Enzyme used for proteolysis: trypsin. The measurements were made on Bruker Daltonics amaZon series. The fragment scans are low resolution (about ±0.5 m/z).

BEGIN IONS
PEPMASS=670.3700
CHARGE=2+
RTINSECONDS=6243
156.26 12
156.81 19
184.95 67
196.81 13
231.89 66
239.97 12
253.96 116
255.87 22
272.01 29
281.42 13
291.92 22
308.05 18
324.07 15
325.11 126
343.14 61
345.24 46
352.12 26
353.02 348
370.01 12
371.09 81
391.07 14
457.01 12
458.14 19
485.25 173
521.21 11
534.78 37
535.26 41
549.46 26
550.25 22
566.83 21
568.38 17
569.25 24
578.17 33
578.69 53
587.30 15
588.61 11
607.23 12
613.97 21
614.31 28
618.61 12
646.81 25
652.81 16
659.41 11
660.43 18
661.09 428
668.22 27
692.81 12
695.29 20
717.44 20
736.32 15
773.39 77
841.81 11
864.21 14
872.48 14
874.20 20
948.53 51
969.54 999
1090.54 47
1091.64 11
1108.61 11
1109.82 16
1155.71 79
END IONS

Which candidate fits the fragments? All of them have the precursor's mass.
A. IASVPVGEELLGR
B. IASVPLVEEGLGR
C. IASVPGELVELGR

A = IASVPVGEELLGR. The matched b and y ions number 16 for A, 14 for B and 13 for C.

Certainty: secure
Interpreted peaks: 231.89 y2, 345.24 y3, 773.39 y7, 969.54 y9, 485.25 y9^2, 534.78 y10^2, 1155.71 y11, 578.17 y11^2, 613.97 y12^2, 184.95 b2, 272.01 b3, 371.09 b4, 253.96 b3-H2O, 353.02 b4-H2O, 549.46 b6-H2O, 1090.54 b11-H2O, 343.14 a4, 661.09 parent-H2O^2, 1091.64 b11-H2O M+1